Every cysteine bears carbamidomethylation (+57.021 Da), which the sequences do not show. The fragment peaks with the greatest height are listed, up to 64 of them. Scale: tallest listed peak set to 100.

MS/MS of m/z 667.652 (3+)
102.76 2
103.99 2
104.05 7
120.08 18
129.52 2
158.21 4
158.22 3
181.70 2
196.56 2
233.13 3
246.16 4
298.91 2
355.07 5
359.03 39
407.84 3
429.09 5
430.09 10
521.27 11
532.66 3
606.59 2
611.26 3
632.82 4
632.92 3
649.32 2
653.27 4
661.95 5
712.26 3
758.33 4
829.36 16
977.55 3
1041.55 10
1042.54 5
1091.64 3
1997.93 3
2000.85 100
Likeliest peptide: HNIMDFAMPYFIQVM[Oxidation]K
Probability: 90%
Not ruled out: n/a
Theoretical neutral mass: 1999.9358 Da
Matched intensity: 24%
Bonds covered: 5 of 15
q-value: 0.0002
Taxon: Homo sapiens
Assigned peaks: imm F (120.08), b7 (829.36), y4 (521.27), y8 (1041.55), imm M (104.05), b6 (758.33), y8-CH4SO (977.55), b5 (611.26)

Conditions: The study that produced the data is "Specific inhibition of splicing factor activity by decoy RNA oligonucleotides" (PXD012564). In terms of species, the sample is from Homo sapiens. Conditions of this sample: strain: HEK293; material: nuclear extract; extract: biotinylated RNA oligonucleotide pull-down. The digest was prepared with trypsin. Which instrument? Q Exactive. Where isotope peaks gave a fragment's charge, it was converted to its singly charged m/z.